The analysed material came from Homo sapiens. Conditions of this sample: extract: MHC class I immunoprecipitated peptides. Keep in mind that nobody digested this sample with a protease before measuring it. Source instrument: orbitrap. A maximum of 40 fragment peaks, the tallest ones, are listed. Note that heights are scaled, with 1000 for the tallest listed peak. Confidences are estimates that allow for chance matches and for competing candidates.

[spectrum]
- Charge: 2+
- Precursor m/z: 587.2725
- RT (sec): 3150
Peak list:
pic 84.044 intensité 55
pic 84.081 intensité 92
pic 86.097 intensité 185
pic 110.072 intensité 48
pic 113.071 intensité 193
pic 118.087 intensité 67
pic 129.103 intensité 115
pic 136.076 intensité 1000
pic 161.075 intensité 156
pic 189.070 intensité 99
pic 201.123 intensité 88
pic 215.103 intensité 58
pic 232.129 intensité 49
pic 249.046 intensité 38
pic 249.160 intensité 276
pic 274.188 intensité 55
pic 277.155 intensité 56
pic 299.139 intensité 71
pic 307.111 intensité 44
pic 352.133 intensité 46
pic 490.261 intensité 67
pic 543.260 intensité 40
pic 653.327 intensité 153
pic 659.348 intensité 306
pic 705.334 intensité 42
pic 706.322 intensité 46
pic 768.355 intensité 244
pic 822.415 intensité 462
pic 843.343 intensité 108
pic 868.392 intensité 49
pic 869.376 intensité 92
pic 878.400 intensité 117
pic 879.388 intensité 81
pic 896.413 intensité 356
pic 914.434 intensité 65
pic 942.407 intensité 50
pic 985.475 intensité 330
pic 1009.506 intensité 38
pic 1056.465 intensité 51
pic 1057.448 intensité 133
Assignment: GMYYGRDVNV
Confidence: 99%
Mods: none; Formula: C51H76N14O16S; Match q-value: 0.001; Source protein: Ribosomal oxygenase 2 (RIOX2, Q8IUF8); Organism: Homo sapiens; Neutral mass: 1172.530 Da
Explained peaks: y1 (118.087), y2 (232.129), y6 (659.348), y7 (822.415), y8 (985.475), b2 (189.070), b3 (352.133), b7 (843.343), b8 (942.407), b9 (1056.465), y2-NH3 (215.103), a2 (161.075), immonium Y (136.076)